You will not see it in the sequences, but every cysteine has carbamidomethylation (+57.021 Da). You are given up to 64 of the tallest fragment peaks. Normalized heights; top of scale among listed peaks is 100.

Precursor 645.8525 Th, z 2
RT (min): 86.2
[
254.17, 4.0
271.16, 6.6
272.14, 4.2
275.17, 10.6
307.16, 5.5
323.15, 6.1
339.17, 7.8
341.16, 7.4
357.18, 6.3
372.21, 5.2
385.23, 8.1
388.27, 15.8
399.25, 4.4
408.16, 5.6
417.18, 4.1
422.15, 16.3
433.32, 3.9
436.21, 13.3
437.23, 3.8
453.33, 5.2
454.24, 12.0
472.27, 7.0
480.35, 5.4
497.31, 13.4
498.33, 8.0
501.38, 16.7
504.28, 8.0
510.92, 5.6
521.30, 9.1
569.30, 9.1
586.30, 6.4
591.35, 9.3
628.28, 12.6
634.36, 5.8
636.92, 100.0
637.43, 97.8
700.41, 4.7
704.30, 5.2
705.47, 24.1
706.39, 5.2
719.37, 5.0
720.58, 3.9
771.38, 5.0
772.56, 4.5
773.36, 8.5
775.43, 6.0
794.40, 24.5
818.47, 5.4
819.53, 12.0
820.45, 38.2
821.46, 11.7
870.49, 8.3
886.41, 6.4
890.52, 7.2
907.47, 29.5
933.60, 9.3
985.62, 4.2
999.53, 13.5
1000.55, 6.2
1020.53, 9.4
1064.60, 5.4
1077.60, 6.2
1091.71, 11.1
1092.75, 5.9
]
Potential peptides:
* QAASLDGFLIQK (confident)
Molecular formula: C58H95N15O18
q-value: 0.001
Neutral mass: 1289.690 Da
Order not shown by the fragments: Q1-A2, G7-F8, Q11-K12
Identified fragments:
| m/z | ion |
|---|---|
| 254.17 | b3-NH3 |
| 271.16 | b3 |
| 275.17 | y2 |
| 341.16 | b4-NH3 |
| 388.27 | y3 |
| 453.33 | b5-H2O |
| 454.24 | b5-NH3 |
| 501.38 | y4 |
| 510.92 | y9++ |
| 569.30 | b6-NH3 |
| 586.30 | b6 |
| 636.92 | parent-H2O++ |
| 705.47 | y6 |
| 706.39 | y6 isotope |
| 773.36 | b8-NH3 |
| 820.45 | y7 |
| 821.46 | y7 isotope |
| 886.41 | b9-NH3 |
| 933.60 | y8 |
| 999.53 | b10-NH3 |
| 1000.55 | b10-NH3 isotope |
| 1020.53 | y9 |
| 1091.71 | y10 |
| 1092.75 | y10 isotope |

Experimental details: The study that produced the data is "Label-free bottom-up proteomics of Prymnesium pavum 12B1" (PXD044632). The sample derives from Prymnesium parvum. Experimental condition: strain: 12B1; material: lyophilized cell pellet; extract: tryptic peptides (urea/SDS lysate). Digestion enzyme: trypsin. The peptide ions were fragmented by CID; the mass spectrometer was Orbitrap Fusion. The fragment scans are low resolution (about ±0.5 m/z).